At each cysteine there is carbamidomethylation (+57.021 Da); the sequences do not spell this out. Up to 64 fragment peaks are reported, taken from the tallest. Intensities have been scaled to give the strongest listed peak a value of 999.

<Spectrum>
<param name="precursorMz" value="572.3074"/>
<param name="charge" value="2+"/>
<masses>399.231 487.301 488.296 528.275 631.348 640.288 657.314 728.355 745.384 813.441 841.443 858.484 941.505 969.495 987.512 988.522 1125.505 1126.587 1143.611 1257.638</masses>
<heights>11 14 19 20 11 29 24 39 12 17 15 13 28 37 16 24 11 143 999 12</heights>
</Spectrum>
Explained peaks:
y5: 487.301
y7 +EE: 745.384
y8 +L: 858.484
y9 +E: 987.512
b3 +REL: 399.231
b4 +E: 528.275
b5 +E: 657.314
b6 +A: 728.355
b7 +L: 841.443
b9 +GA: 969.495
b5-NH3: 640.288
a7: 813.441
a9: 941.505
p: 1143.611
Matches:
1. RELEEALGAR | secure, 99%
Molecular formula: C47H82N16O17 | Theoretical neutral mass: 1142.6044 Da | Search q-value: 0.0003 | Source protein: Synemin (Synm, Q70IV5) | Location: 118-127 | Observed mass: 1142.600 Da | Order taken from the database: G8-A9

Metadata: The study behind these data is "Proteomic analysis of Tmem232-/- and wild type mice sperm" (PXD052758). Sample origin: Mus musculus. Conditions of this sample: material: sperm from caudal epididymis; time: 8 weeks old; multiplexed genotypes: Tmem232 knockout and wild type. The peptides result from digestion with trypsin. MS/MS acquired on timsTOF Pro. Fragment m/z values are singly charged equivalents where a charge could be assigned, and as recorded otherwise.